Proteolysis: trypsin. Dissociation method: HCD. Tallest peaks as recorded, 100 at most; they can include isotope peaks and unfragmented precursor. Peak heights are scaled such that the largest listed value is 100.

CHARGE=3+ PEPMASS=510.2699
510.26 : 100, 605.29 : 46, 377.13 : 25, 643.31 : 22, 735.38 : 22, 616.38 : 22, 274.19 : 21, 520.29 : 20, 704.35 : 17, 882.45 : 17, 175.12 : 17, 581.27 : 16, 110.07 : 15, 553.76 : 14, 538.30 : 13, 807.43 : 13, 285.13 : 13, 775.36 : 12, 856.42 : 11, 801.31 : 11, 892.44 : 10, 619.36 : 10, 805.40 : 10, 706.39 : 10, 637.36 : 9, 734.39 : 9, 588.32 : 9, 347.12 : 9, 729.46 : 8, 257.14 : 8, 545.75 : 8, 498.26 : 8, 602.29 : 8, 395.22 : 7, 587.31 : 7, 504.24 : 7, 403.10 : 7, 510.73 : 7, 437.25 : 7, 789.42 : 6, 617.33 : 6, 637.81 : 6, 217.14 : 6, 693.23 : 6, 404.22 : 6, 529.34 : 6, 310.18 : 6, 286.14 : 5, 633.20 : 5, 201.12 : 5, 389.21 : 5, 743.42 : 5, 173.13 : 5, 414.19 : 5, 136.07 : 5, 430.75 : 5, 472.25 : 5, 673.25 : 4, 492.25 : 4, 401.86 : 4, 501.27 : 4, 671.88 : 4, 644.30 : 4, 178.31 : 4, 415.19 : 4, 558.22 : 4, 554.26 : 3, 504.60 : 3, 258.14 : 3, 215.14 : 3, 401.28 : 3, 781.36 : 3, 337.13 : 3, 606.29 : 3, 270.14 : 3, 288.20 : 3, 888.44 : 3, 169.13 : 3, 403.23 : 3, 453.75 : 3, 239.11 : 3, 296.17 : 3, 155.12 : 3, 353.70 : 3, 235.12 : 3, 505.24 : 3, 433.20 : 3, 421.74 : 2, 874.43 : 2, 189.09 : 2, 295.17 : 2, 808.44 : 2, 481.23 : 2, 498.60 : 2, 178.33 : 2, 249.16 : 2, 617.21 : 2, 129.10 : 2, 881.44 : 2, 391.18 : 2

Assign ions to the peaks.
y(1) 175.12
y(2) 274.19
y(3) 389.21
y(4) 504.24
y(5) 605.29
y(6) 704.35
y(7) 805.40
y(8) 892.44
b(2) 239.11
b(4) 437.25
b(5) 538.30
b(6) 637.36
y(8)-18 874.43
y(11)-18(2+) 587.31
b(5)-18 520.29
b(6)-18 619.36
b(6)-18(2+) 310.18
b(7)-18 706.39
b(7)-18(2+) 353.70
b(8)-18 807.43
b(8)-18(2+) 404.22
b(9)-18(2+) 453.75
immonium H 110.07
y(5) isotope 606.29
b(8)-18 isotope 808.44

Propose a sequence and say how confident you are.
  HTVVTVSTVTDDVR | very strong, 99%

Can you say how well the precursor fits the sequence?
Taking 510.2704 as the calculated m/z, the error equals -0.9 ppm.